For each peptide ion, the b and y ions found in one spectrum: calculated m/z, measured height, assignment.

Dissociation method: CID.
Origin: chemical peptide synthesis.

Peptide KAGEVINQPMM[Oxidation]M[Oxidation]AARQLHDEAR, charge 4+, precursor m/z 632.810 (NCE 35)
188.103  2 [y3++]
200.139  9 [b2]
243.140  35 [b5++]
246.156  119 [y2]
247.461  18 [y6+++]
257.161  10 [b3]
290.147  19 [y7+++]
299.682  27 [b6++]
314.146  23 [y5++]
342.181  23 [y8+++]
356.703  97 [b7++]
375.199  93 [y3]
386.203  52 [b4]
389.539  27 [y10+++]
420.732  104 [b8++]
434.717  59 [y7++]
438.551  17 [y11+++]
469.259  69 [b9++]
485.272  191 [b5]
487.563  42 [y12+++]
490.226  107 [y4]
512.768  33 [y8++]
531.243  49 [y13+++]
548.286  78 [y9++]
554.270  65 [b15+++]
563.594  493 [y14+++]
583.805  142 [y10++]
598.356  340 [b6]
606.280  150 [y15+++]
608.297  220 [b11++]
627.284  46 [y5]
644.294  80 [y16+++]
657.323  169 [y11++]
680.338  62 [b18+++]
681.814  124 [b12++]
681.989  124 [y17+++]
712.399  188 [b7]
715.012  85 [y18+++]
717.333  124 [b13++]
718.680  152 [b19+++]
730.840  274 [y12++]
740.369  133 [y6]
752.852  65 [b14++]
758.026  199 [y19+++]
761.694  218 [b20+++]
785.373  114 [b21+++]
796.361  140 [y13++]
800.712  570 [y21+++]
830.902  77 [b15++]
840.457  205 [b8]
844.887  1000 [y14++]
868.427  77 [y7]
894.931  40 [b16++]
908.916  51 [y15++]
937.510  21 [b9]
951.473  50 [b17++]
965.938  47 [y16++]
1022.480  71 [y17++]
1024.528  6 [y8]
1068.551  11 [b10]
1077.516  19 [b19++]
1095.565  5 [y9]
1136.535  11 [y19++]
1165.046  1 [y20++]
1177.556  1 [b21++]
1215.586  2 [b11]
1313.638  3 [y11]

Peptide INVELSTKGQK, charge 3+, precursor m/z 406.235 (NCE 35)
138.089  3 [y2++]
147.113  4 [y1]
228.134  130 [b2]
275.171  1 [y2]
281.171  5 [y5++]
324.687  22 [y6++]
327.203  25 [b3]
332.193  7 [y3]
381.229  104 [y7++]
443.256  3 [b8++]
445.751  173 [y8++]
456.245  8 [b4]
460.288  1 [y4]
495.285  1000 [y9++]
552.306  683 [y10++]
561.336  5 [y5]
569.329  4 [b5]
648.367  6 [y6]
656.361  1 [b6]
757.409  1 [b7]
761.452  8 [y7]
885.504  1 [b8]
890.494  3 [y8]

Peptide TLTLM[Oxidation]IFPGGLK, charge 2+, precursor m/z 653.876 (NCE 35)
215.139  98 [b2]
260.197  11 [y2]
316.187  130 [b3]
317.218  40 [y3]
366.226  10 [y7++]
374.240  80 [y4]
429.271  46 [b4]
439.744  214 [y8++]
471.293  868 [y5]
496.286  139 [y9++]
546.810  1000 [y10++]
576.306  127 [b5]
603.352  46 [y11++]
618.361  760 [y6]
689.390  269 [b6]
731.445  571 [y7]
836.459  306 [b7]
878.480  815 [y8]
933.511  49 [b8]
990.533  19 [b9]
991.565  285 [y9]
1047.554  20 [b10]
1092.612  468 [y10]
1160.638  104 [b11]
1205.696  1 [y11]

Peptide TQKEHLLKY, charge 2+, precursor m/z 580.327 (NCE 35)
182.081  14 [y1]
230.114  124 [b2]
244.129  1 [b4++]
310.176  193 [y2]
337.205  1 [y5++]
358.208  21 [b3]
369.201  16 [b6++]
401.727  4 [y6++]
423.260  88 [y3]
425.743  55 [b7++]
465.774  107 [y7++]
487.251  91 [b4]
489.790  1000 [b8++]
529.803  22 [y8++]
536.344  71 [y4]
624.310  79 [b5]
673.403  102 [y5]
737.394  199 [b6]
802.446  114 [y6]
850.478  632 [b7]
930.541  250 [y7]
978.573  20 [b8]

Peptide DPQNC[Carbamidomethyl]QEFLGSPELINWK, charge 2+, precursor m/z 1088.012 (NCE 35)
333.192  29 [y2]
341.146  4 [b3]
447.235  183 [y3]
455.188  28 [b4]
522.280  5 [y9++]
560.319  101 [y4]
615.219  33 [b5]
652.356  7 [y11++]
673.403  100 [y5]
743.278  58 [b6]
780.906  4 [y13++]
802.446  26 [y6]
872.320  133 [b7]
899.499  754 [y7]
917.943  18 [y15++]
981.973  82 [y16++]
986.531  281 [y8]
1019.389  240 [b8]
1030.499  171 [y17++]
1043.552  1000 [y9]
1132.473  531 [b9]
1156.636  323 [y10]
1189.494  145 [b10]
1276.526  379 [b11]
1303.704  271 [y11]
1373.579  6 [b12]
1432.747  121 [y12]
1502.622  52 [b13]
1560.806  65 [y13]
1615.706  66 [b14]
1720.836  57 [y14]
1728.790  151 [b15]
1834.879  42 [y15]
1842.833  37 [b16]
1962.938  3 [y16]

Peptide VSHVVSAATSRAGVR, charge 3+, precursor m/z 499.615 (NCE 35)
166.108  2 [y3++]
175.119  11 [y1]
187.108  8 [b2]
212.121  1 [b4++]
274.187  2 [y2]
324.167  110 [b3]
331.209  4 [y3]
340.690  1 [b7++]
373.717  9 [y7++]
376.208  1 [b8++]
402.246  15 [y4]
409.236  17 [y8++]
423.235  100 [b4]
426.732  2 [b9++]
444.754  52 [y9++]
470.248  48 [b10++]
488.270  350 [y10++]
522.303  33 [b5]
537.804  1000 [y11++]
548.299  4 [b11++]
558.347  1 [y5]
583.817  1 [b12++]
587.339  523 [y12++]
609.336  8 [b6]
612.328  15 [b13++]
645.379  1 [y6]
655.868  113 [y13++]
661.862  14 [b14++]
680.373  4 [b7]
699.384  57 [y14++]
746.427  1 [y7]
751.410  4 [b8]
817.464  1 [y8]
852.457  1 [b9]
888.501  1 [y9]
939.489  1 [b10]
975.533  1 [y10]
1074.601  1 [y11]
1223.649  1 [b13]

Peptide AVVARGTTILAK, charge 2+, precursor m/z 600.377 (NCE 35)
171.113  11 [b2]
218.150  471 [y2]
270.181  26 [b3]
328.198  9 [b7++]
331.234  172 [y3]
341.218  18 [b4]
378.722  48 [b8++]
430.272  9 [y8++]
435.264  65 [b9++]
444.318  54 [y4]
465.790  29 [y9++]
491.806  85 [b10++]
497.319  60 [b5]
515.324  150 [y10++]
527.324  37 [b11++]
545.366  64 [y5]
554.341  33 [b6]
564.859  591 [y11++]
646.413  73 [y6]
655.389  43 [b7]
703.435  74 [y7]
756.436  132 [b8]
859.536  16 [y8]
869.520  621 [b9]
930.573  56 [y9]
982.604  1000 [b10]
1029.641  58 [y10]
1053.641  961 [b11]
1128.710  4 [y11]

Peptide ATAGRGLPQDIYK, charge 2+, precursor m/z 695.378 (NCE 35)
244.129  17 [b3]
301.151  8 [b4]
310.176  303 [y2]
314.182  14 [b7++]
382.203  4 [y6++]
423.260  356 [y3]
438.745  9 [y7++]
457.252  70 [b5]
467.256  15 [y8++]
484.251  172 [b10++]
514.273  58 [b6]
538.287  90 [y4]
540.793  131 [b11++]
545.306  25 [y9++]
573.817  53 [y10++]
609.336  104 [y11++]
622.325  57 [b12++]
627.357  702 [b7]
659.859  71 [y12++]
666.346  45 [y5]
724.410  27 [b8]
763.398  493 [y6]
852.469  145 [b9]
876.483  18 [y7]
933.504  144 [y8]
967.496  1000 [b10]
1080.580  904 [b11]
1089.605  13 [y9]
1146.627  33 [y10]
1217.664  22 [y11]
1243.643  357 [b12]

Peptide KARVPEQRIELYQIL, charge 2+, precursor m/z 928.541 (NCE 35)
356.240  157 [b3]
373.245  18 [y3]
405.235  39 [b7++]
455.309  127 [b4]
483.286  100 [b8++]
524.313  11 [y8++]
536.308  32 [y4]
539.828  38 [b9++]
552.362  35 [b5]
588.343  12 [y9++]
604.349  516 [b10++]
649.392  30 [y5]
660.891  107 [b11++]
681.404  894 [b6]
701.390  14 [y11++]
742.423  225 [b12++]
750.925  150 [y12++]
778.435  27 [y6]
806.452  813 [b13++]
809.463  110 [b7]
828.975  332 [y13++]
862.994  377 [b14++]
864.494  237 [y14++]
891.519  31 [y7]
965.564  75 [b8]
1047.620  60 [y8]
1078.648  27 [b9]
1175.678  1000 [y9]
1207.691  33 [b10]
1304.721  72 [y10]
1320.775  5 [b11]
1401.774  495 [y11]
1483.838  27 [b12]
1500.842  284 [y12]
1611.897  2 [b13]
1656.943  10 [y13]
1727.980  2 [y14]

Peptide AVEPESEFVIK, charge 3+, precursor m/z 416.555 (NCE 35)
147.113  107 [y1]
171.113  1000 [b2]
180.136  8 [y3++]
253.670  84 [y4++]
260.197  138 [y2]
300.155  113 [b3]
318.192  20 [y5++]
359.265  182 [y3]
361.708  26 [y6++]
397.208  31 [b4]
426.229  15 [y7++]
474.755  114 [y8++]
506.334  263 [y4]
526.251  26 [b5]
539.277  497 [y9++]
588.811  20 [y10++]
613.283  5 [b6]
635.376  17 [y5]
722.408  16 [y6]
742.325  8 [b7]
851.451  1 [y7]
889.394  3 [b8]
948.504  4 [y8]
988.462  6 [b9]

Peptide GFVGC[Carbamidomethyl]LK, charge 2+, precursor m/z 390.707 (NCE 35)
147.113  16 [y1]
205.097  389 [b2]
239.128  11 [y4++]
260.197  19 [y2]
288.662  79 [y5++]
304.166  258 [b3]
361.187  19 [b4]
362.197  45 [y6++]
420.228  22 [y3]
477.249  630 [y4]
521.218  7 [b5]
576.317  1000 [y5]
634.302  27 [b6]
723.386  2 [y6]